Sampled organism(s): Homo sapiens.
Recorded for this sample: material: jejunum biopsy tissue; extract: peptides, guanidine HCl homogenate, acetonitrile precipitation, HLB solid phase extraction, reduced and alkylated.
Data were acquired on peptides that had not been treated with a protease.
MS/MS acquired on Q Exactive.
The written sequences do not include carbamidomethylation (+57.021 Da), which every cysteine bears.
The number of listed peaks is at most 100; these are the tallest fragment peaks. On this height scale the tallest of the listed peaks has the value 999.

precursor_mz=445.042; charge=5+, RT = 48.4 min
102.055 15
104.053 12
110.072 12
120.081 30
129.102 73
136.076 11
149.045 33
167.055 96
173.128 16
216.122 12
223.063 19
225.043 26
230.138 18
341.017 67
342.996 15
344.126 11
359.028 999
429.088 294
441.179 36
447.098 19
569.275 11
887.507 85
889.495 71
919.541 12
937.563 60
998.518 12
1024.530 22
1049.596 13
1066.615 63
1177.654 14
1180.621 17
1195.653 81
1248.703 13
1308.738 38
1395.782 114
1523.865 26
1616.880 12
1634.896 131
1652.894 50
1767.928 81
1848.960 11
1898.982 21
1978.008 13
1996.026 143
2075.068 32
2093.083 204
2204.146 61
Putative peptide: KPPMDEKSLEEARKIFRF, very high
PTMs: none
Chemical formula: C100H161N27O28S
Theoretical neutral mass: 2220.1725 Da
Cleavages seen: 11 of 17
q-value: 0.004
Precursor neutral mass: 2220.174 Da
Peak annotations: Imm-E (102.055), Imm-M (104.053), Imm-F (120.081), internal PMD (344.126), internal PPMD (441.179), b5 (569.275), y7 (937.563), y16++ (998.518), y8-NH3 (1049.596), y8 (1066.615), y9-H2O (1177.654), y9 (1195.653), y10 (1308.738), y11 (1395.782), y12 (1523.865), y13-H2O (1634.896), y13 (1652.894), y14 (1767.928), y15 (1898.982), y16-H2O (1978.008), y16 (1996.026), y17-H2O (2075.068), y17 (2093.083)